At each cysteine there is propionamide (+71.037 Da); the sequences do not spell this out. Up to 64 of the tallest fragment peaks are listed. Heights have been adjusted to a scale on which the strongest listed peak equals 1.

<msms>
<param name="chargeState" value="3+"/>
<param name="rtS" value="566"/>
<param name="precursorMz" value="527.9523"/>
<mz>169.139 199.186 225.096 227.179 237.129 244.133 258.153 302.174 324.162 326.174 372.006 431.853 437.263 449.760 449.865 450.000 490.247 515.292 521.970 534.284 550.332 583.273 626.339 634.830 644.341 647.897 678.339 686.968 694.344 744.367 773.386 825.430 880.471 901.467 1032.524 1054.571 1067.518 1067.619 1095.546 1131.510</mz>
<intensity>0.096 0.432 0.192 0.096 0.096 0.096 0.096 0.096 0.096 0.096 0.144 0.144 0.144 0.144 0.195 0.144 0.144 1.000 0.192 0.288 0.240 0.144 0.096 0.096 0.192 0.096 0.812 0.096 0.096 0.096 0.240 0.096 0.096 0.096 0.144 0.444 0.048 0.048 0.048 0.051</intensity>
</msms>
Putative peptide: LISHVMKEEPVGSR [0.99]
Mods: none
Elemental formula: C68H116N20O21S
Theoretical neutral mass: 1580.8345 Da
Bond coverage: 7 of 13
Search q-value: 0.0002
From protein: L-lactate dehydrogenase (ldha, A0A8C4EFY2)
Location: 15-28
Precursor neutral mass: 1580.835 Da
Order taken from the database: H4-V5, P10-R14
What each peak is: y5 515.292, y5^2 258.153, y6 644.341, y7 773.386, y8 901.467, y9 1032.524, y11^2 634.830, y12^2 678.339, b2 227.179, b5 550.332, b9^2 534.284, y6-H2O 626.339, a2 199.186, int VGS 244.133, int EPV 326.174

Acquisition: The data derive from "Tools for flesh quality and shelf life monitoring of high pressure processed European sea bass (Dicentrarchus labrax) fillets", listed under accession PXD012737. Organism(s): Dicentrarchus labrax. The sample: run type: pooled QC. Enzyme: trypsin. Analysis was carried out on TripleTOF 5600.